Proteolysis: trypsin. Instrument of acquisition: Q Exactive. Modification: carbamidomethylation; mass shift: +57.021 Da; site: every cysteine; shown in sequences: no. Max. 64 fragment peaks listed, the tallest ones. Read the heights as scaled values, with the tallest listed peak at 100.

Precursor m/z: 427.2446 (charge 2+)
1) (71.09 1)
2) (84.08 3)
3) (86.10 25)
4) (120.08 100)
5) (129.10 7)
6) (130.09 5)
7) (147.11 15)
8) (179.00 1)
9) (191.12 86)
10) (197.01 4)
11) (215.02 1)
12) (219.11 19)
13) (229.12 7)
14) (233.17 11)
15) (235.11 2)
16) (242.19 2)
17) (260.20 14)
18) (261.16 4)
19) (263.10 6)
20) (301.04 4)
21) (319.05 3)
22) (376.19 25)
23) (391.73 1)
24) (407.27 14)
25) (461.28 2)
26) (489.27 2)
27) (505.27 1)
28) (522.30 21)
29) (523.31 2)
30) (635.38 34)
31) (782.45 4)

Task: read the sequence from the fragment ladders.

The precursor sits at m/z 427.2446 with charge 2+, so the neutral mass is 852.475 Da.

Starting from water plus a proton (19.018), the y series reads from the C-terminus:
y1 147.11: +128.09 = K
y2 260.20: +113.09 = L/I
y3 407.27: +147.07 = F
y4 522.30: +115.03 = D
y5 635.38: +113.08 = L/I
y6 782.45: +147.07 = F
Subtracting the last y ion from MH+: 71.03 = A

Assigned peptide AFIDFLK, theoretical mass 852.475 Da. Telling L from I takes more than these masses.

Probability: 0.99
Peak assignments: 120.08 -> immonium F | 191.12 -> a2 | 635.38 -> y5 | 376.19 -> FID internal | 86.10 -> immonium L/I | 522.30 -> y4 | 219.11 -> b2 | 147.11 -> y1 | 407.27 -> y3 | 260.20 -> y2 | 233.17 -> FI-28 internal | 129.10 -> y1-18 | 229.12 -> ID internal | 263.10 -> DF internal | 130.09 -> y1-17 | 782.45 -> y6 | 261.16 -> FI internal | 84.08 -> immonium K-17 | 242.19 -> y2-18 | 489.27 -> IDFL internal | 235.11 -> DF-28 internal | 391.73 -> y6^2+ | 505.27 -> y4-17